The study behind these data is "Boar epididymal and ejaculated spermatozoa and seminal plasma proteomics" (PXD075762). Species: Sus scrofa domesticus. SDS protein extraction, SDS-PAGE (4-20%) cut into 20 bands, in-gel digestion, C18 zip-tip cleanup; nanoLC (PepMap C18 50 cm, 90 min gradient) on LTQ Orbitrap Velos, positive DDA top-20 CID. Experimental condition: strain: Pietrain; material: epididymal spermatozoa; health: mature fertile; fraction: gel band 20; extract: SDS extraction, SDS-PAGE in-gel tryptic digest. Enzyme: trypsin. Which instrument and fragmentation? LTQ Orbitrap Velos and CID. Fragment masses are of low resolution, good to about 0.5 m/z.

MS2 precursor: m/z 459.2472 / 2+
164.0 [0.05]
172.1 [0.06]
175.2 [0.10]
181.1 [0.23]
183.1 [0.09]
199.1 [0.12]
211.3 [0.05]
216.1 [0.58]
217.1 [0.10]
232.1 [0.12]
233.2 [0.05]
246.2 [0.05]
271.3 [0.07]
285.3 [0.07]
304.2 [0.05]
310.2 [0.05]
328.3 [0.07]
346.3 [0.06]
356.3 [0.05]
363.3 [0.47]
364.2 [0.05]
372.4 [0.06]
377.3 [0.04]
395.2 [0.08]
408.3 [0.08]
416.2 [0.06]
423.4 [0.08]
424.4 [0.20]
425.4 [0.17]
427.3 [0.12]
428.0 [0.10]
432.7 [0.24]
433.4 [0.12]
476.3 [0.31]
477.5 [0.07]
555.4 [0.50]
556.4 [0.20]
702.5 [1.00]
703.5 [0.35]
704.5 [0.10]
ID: SQM[+15.9949]LPLGR
Confidence in the match: confident, 99%
Theoretical neutral mass: 916.4800 Da | Precursor error: -0.2 ppm | Measured neutral mass: 916.480 Da | Order taken from the database: S1-Q2, P5-L6
Peaks accounted for: y6 = 702.5, b2 = 216.1, y5 = 555.4, b3 = 363.3, y6 13C = 703.5, b4 = 476.3, y5 13C = 556.4, b2-NH3 = 199.1, y2 = 232.1, y1 = 175.2, b4 13C = 477.5, y3-NH3 = 328.3, b3-NH3 = 346.3, b3 13C = 364.2